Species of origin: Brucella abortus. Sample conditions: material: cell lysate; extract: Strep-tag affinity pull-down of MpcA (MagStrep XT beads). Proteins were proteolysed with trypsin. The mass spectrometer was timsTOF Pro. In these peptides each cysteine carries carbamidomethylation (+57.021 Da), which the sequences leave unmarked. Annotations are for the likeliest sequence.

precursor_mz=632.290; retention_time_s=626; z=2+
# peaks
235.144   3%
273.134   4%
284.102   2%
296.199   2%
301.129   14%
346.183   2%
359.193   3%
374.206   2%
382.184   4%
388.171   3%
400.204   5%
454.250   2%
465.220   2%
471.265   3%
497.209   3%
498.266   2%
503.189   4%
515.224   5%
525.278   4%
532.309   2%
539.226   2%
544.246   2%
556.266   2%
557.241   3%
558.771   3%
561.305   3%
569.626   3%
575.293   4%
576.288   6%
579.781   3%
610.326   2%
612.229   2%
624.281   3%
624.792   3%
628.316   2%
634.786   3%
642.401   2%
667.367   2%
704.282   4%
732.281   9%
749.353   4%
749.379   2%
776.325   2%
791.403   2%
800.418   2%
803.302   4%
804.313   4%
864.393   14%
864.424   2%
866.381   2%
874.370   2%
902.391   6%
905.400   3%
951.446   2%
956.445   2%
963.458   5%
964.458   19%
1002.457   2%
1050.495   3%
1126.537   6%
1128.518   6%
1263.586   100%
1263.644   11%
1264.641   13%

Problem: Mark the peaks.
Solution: 1263.586 [parent], 301.129 [b2], 864.393 [y8], 732.281 [b6], 902.391 [b8], 1126.537 [y10], 400.204 [b3], 515.224 [b4], 963.458 [y9], 382.184 [b3-H2O], 803.302 [b7], 704.282 [a6], 273.134 [a2], 749.353 [y7], 497.209 [b4-H2O], 532.309 [y5]

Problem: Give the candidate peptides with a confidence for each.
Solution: HYVN(deam)GCAVQSK [high]

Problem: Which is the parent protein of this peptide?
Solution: 3'(2'),5'-bisphosphate nucleotidase CysQ (cysQ, Q57FI3), residues 19 to 29.

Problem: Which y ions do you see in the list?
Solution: y5, y7, y8, y9 and y10.

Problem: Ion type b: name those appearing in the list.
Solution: b2, b3, b4, b6, b7 and b8.

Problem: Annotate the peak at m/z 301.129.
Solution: The peak at m/z 301.129 is the ion b2, which here means the first 2 residues (HY), charge 1+.